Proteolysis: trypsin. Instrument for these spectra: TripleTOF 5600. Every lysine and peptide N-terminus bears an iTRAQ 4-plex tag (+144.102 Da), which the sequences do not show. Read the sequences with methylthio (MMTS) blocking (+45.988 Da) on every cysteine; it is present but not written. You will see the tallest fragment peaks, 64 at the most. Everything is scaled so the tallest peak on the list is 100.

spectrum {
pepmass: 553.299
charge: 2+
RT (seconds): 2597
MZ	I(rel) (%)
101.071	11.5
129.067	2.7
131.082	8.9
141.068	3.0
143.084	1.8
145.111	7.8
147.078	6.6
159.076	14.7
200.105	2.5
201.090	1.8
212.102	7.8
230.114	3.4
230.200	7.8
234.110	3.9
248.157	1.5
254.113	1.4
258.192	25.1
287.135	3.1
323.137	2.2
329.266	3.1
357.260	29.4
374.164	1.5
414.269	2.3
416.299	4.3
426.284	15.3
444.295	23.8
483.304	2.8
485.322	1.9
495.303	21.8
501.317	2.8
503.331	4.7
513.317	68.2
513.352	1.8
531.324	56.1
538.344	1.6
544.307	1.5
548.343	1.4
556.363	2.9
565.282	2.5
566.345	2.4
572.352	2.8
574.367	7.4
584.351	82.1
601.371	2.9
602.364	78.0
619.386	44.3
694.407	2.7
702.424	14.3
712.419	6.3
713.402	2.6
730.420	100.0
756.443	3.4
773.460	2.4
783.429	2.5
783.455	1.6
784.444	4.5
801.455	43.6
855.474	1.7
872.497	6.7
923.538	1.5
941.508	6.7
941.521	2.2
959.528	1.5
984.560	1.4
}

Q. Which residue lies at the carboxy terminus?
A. Glycine [G].

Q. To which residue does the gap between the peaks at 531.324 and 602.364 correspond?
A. Here the gap is 71.040, a match for alanine (A) with its residue mass of 71.037.

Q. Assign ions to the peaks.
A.
mz,ion
147.078,y2 +AG
234.110,y3 +S
258.192,b1 +L
357.260,b2 +V
444.295,b3 +S
531.324,b4 +S
602.364,b5 +A
730.420,b6 +Q
801.455,b7 +A
872.497,b8 +A
959.528,b9 +S
129.067,y2-H2O
287.135,y4-H2O
426.284,b3-H2O
513.317,b4-H2O
584.351,b5-H2O
712.419,b6-H2O
713.402,b6-NH3
783.455,b7-H2O
784.444,b7-NH3
855.474,b8-NH3
941.521,b9-H2O
230.200,a1
329.266,a2
416.299,a3
503.331,a4
574.367,a5
702.424,a6
773.460,a7
544.307,prec-H2O^2
131.082,SA-CO internal
159.076,SA internal
200.105,AQ internal
212.102,AAS-H2O internal
230.114,AAS internal
374.164,SSAQ internal
101.071,immonium Q
145.111,cleaved tag

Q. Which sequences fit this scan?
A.
1. LVSSAQAASAG (0.99)

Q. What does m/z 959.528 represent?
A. The peak at m/z 959.528 is the ion b9, which here means the first 9 residues (LVSSAQAAS), charge 1+.

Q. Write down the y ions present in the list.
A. y2 and y3.

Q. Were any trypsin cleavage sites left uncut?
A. It has none.

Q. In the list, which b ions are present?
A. b1, b2, b3, b4, b5, b6, b7, b8 and b9.